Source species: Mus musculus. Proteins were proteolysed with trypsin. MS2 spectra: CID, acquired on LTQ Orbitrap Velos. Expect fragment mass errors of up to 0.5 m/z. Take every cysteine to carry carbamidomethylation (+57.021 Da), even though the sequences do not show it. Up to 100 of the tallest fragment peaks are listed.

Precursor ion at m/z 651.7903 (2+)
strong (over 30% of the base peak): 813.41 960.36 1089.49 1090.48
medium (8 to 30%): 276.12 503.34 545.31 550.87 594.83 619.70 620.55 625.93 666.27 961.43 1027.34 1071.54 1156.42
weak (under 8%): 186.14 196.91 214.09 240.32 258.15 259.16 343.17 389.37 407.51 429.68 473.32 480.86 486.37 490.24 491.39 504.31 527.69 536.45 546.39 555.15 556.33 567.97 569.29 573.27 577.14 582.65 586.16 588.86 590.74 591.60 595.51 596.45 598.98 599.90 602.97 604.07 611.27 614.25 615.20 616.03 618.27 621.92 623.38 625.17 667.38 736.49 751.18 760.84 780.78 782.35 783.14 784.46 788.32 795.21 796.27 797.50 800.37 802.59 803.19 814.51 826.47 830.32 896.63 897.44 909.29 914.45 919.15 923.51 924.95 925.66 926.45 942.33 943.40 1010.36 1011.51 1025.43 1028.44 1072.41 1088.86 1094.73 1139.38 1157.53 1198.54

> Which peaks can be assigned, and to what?
- 276.12: y2 +EK
- 503.34: y4 +NI
- 666.27: y5 +M(diox)
- 813.41: y6 +F
- 960.36: y7 +M(ox)
- 1089.49: y8 +E
- 545.31: y8^2
- 594.83: y9^2 +V
- 214.09: b2 +NV
- 343.17: b3 +E
- 490.24: b4 +M(ox)
- 800.37: b6 +FM(diox)
- 1027.34: b8 +NI
- 1156.42: b9 +E
- 258.15: y2-H2O
- 942.33: y7-H2O
- 782.35: b6-H2O
- 1010.36: b8-NH3
- 1139.38: b9-NH3
- 186.14: a2
- 491.39: b4+i
- 504.31: y4+i
- 667.38: y5+i
- 814.51: y6+i
- 961.43: y7+i
- 1011.51: b8-NH3+i
- 1028.44: b8+i
- 1090.48: y8+i
- 1157.53: b9+i

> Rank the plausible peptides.
NVEM(ox)FM(diox)NIEK
Posterior probability: 90%

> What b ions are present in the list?
b2, b3, b4, b6, b8 and b9.